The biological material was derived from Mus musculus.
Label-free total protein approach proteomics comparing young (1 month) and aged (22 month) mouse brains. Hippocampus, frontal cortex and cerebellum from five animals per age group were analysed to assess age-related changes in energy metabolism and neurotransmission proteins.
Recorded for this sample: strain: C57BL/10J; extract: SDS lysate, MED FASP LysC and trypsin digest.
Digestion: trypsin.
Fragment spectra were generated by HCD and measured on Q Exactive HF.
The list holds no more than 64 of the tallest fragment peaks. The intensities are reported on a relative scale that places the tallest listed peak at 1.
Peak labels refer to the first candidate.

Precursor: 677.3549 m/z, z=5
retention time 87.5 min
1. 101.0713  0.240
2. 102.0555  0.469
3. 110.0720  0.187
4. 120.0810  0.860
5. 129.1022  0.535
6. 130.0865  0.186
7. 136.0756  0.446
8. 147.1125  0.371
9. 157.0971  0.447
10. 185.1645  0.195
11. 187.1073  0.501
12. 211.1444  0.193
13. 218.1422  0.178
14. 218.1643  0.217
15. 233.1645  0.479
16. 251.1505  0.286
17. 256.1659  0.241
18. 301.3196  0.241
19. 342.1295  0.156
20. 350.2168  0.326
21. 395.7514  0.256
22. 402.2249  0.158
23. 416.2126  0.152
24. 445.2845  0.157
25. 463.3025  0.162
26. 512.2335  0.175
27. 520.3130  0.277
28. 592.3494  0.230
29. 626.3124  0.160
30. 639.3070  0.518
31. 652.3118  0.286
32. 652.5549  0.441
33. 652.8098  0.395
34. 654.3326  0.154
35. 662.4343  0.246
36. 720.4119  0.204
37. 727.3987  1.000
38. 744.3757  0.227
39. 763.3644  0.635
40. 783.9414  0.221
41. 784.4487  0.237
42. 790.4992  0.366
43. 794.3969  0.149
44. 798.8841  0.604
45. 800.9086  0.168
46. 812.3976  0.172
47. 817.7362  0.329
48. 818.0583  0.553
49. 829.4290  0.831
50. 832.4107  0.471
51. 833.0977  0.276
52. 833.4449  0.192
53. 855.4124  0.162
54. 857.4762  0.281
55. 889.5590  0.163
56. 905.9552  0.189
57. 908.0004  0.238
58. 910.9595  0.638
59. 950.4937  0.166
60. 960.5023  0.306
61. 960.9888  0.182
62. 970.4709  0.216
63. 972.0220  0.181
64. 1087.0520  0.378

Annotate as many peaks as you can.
{"727.3987": "y(12)++", "120.0810": "Imm-F", "129.1022": "y(1)-H2O", "102.0555": "Imm-E", "136.0756": "Imm-Y", "1087.0520": "y(18)++", "147.1125": "y(1)", "350.2168": "b(3)", "251.1505": "b(2)", "857.4762": "y(14)++", "520.3130": "y(4)", "101.0713": "Imm-Q", "908.0004": "y(15)++", "784.4487": "y(13)++ 13C", "592.3494": "b(5)", "783.9414": "y(13)++", "110.0720": "Imm-H", "130.0865": "y(1)-NH3", "972.0220": "y(16)++", "950.4937": "b(8)", "463.3025": "b(4)", "402.2249": "b(7)-H2O++", "654.3326": "b(11)-H2O++", "416.2126": "internal-STNL"}

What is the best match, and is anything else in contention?
  IHVIEQTEFIDDQTFLPHRSTNLQPYIK | 0.99

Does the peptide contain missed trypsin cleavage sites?
Number missed: 1, directly after R19.

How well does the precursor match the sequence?
Referenced to the computed m/z of 677.3544, the error is +0.7 ppm.